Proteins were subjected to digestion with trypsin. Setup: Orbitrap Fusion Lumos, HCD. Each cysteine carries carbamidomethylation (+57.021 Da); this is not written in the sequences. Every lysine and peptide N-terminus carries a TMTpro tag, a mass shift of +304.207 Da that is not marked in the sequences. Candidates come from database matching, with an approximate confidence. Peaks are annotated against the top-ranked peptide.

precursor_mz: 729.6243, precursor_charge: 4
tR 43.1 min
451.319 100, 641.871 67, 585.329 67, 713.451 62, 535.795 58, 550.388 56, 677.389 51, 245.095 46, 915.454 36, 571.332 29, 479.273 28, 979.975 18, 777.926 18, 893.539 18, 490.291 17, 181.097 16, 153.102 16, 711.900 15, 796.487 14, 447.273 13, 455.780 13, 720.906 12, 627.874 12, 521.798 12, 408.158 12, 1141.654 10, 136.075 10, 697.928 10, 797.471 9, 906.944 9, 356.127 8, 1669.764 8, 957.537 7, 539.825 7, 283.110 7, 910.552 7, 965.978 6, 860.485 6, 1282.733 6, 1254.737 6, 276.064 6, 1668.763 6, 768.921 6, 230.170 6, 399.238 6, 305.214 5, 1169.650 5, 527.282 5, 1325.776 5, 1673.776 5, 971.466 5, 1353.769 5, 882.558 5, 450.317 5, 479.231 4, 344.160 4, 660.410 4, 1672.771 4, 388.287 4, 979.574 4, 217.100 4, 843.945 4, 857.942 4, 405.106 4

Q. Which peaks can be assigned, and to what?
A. y1 (451.319) | y2 (550.388) | y3 (713.451) | y4 (860.485) | y5 (957.537) | y5(2+) (479.273) | b3 (660.410) | b4 (797.471) | b4(2+) (399.238) | b5 (910.552) | b5(2+) (455.780) | b6(2+) (535.795) | b7 (1169.650) | b7(2+) (585.329) | b8 (1282.733) | b8(2+) (641.871) | b9 (1353.769) | b9(2+) (677.389) | b10(2+) (720.906) | b11(2+) (777.926) | b12(2+) (857.942) | b13(2+) (915.454) | b14(2+) (979.975) | y4-CH4SO (796.487) | y5-CH4SO (893.539) | y5-CH4SO(2+) (447.273) | b6-NH3(2+) (527.282) | b10-H2O(2+) (711.900) | b11-H2O(2+) (768.921) | b13-NH3(2+) (906.944) | b14-NH3(2+) (971.466) | a5 (882.558) | a7 (1141.654) | a8 (1254.737) | a9 (1325.776) | PM[Oxidation]-CO internal (217.100) | PM[Oxidation] internal (245.095) | CD internal (276.064) | CDE internal (405.106) | PM[Oxidation]Y internal (408.158) | Imm-Y (136.075) | cleaved tag (305.214)

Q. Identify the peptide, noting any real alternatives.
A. RQAHLCVLASNCDEPM[Oxidation]YVK [secure, 99%]

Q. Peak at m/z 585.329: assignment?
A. m/z 585.329 is due to b7(2+), that is, the first 7 residues (RQAHLCV), charge 2+.

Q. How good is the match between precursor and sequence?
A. Theoretical m/z 729.6260; mass error -2.3 ppm.

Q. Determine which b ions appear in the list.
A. b3, b4, b5, b6, b7, b8, b9, b10, b11, b12, b13 and b14.

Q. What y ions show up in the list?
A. y1, y2, y3, y4 and y5.